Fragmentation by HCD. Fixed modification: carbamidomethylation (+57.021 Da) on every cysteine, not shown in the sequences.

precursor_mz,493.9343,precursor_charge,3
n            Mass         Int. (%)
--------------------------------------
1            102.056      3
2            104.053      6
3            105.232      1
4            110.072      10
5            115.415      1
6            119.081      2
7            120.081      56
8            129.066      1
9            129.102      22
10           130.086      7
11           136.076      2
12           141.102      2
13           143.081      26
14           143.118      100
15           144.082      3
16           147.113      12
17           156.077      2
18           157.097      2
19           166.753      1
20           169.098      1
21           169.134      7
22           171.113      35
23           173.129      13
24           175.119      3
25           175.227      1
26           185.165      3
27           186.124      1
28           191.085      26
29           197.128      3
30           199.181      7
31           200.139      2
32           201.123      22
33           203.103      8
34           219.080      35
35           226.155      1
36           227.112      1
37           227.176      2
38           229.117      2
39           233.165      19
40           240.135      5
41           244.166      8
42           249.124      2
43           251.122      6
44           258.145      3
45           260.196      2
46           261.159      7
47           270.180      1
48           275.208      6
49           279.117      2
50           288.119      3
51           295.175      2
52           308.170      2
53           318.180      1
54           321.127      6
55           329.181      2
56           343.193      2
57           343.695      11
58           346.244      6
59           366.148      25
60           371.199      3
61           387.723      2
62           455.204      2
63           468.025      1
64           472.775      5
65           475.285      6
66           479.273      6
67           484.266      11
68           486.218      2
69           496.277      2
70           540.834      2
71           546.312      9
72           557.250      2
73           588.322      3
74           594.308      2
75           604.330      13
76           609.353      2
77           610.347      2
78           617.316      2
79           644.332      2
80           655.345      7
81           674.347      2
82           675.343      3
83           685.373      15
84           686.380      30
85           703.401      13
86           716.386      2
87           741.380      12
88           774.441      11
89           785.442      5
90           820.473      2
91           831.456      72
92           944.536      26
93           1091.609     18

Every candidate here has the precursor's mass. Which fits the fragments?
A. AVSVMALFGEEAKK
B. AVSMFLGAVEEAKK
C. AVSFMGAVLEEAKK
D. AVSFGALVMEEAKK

Candidate B: AVSMFLGAVEEAKK. The b and y ions that match come to 8 for A, 16 for B, 10 for C and 8 for D.

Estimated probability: 0.99
Peak labels:
E immonium 102.056
M immonium 104.053
F immonium 120.081
int. GA 129.066
y1-H2O 129.102
y1-NH3 130.086
a2 143.118
y1 147.113
b2 171.113
int. SM-CO 191.085
int. AK 200.139
int. VE-CO 201.123
int. SM 219.080
int. VE 229.117
int. FL-CO 233.165
b3-H2O 240.135
int. MF-CO 251.122
b3 258.145
int. FL 261.159
y2 275.208
int. MF 279.117
int. FLG 318.180
int. EAK 329.181
y6-H2O²⁺ 343.193
y3 346.244
int. SMF 366.148
y7²⁺ 387.723
y9²⁺ 472.775
y4 475.285
y10²⁺ 546.312
y5 604.330
y12²⁺ 655.345
y6 703.401
y7 774.441
y8 831.456
y9 944.536
y10 1091.609